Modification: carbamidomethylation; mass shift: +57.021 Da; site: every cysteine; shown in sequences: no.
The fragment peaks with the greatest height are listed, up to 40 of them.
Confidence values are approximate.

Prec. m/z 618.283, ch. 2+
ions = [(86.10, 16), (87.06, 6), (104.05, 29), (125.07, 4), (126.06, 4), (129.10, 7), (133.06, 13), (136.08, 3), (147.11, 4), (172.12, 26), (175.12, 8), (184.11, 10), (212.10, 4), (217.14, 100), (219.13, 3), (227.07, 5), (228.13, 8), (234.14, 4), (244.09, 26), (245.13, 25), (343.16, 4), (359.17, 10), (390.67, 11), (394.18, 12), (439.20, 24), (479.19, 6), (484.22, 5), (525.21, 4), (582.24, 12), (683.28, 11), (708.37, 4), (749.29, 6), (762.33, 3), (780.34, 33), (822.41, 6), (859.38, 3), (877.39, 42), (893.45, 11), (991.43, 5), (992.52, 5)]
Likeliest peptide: MINPPTGMCSK
Reliability: near certain, 99%
PTMs: only the fixed ones
Chemical formula: C50H86N14O16S3
Precursor neutral mass: 1234.551 Da
Interpreted peaks: 86.10 imm(L/I) | 87.06 imm(N) | 104.05 imm(M) | 129.10 y1-H2O | 147.11 y1 | 184.11 int(NP-CO) | 212.10 int(NP) | 217.14 a2 | 228.13 int(IN) | 234.14 y2 | 245.13 b2 | 359.17 b3 | 390.67 y7^2 | 394.18 y3 | 439.20 y8^2 | 484.22 int(PPTGM) | 525.21 y4 | 582.24 y5 | 683.28 y6 | 762.33 y7-H2O | 780.34 y7 | 859.38 y8-H2O | 877.39 y8 | 991.43 y9

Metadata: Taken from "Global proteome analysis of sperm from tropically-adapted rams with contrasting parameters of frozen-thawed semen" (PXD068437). Sample species: Ovis aries. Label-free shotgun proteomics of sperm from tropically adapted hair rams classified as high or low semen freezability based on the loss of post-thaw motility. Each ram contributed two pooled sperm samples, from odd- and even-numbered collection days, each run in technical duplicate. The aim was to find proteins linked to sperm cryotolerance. Enzyme: trypsin. Which instrument? Q Exactive Plus.